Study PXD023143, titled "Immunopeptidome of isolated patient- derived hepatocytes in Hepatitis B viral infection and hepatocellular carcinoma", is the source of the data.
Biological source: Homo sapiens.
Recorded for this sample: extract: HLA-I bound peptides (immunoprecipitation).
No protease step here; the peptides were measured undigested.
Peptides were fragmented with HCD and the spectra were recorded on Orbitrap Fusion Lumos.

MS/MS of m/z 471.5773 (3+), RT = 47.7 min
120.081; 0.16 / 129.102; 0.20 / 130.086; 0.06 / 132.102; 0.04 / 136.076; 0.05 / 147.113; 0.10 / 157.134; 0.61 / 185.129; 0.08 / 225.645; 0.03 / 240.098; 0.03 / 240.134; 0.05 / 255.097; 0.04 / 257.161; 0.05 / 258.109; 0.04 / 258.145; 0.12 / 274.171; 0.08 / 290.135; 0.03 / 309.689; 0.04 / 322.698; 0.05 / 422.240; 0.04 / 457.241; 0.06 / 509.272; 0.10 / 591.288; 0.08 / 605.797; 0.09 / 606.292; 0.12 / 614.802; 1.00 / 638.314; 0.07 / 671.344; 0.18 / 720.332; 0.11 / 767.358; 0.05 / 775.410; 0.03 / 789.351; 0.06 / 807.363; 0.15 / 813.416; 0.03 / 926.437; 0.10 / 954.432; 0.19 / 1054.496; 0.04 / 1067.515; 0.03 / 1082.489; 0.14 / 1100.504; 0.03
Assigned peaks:
614.802  y10^2
157.134  a2
129.102  y1-H2O
671.344  y11^2
120.081  imm. F
606.292  y10-NH3^2
258.145  y2-NH3
509.272  y4
147.113  y1
605.797  y10-H2O^2
185.129  b2
638.314  y5
130.086  y1-NH3
257.161  y2-H2O
767.358  y6
422.240  y3
775.410  b7
Peptide matches:
1. AIGRTFEESFQK (0.99)
Modified residues: none
Formula: C63H97N17O20
Calculated monoisotopic mass: 1411.7096 Da
Matched intensity: 67%
Protein: Carbamoyl-phosphate synthase [ammonia], mitochondrial (CPS1, P31327)
Position in protein: 800-811
Taxon: Homo sapiens
Precursor neutral mass: 1411.710 Da
Order not shown by the fragments: G3-F6, F10-Q11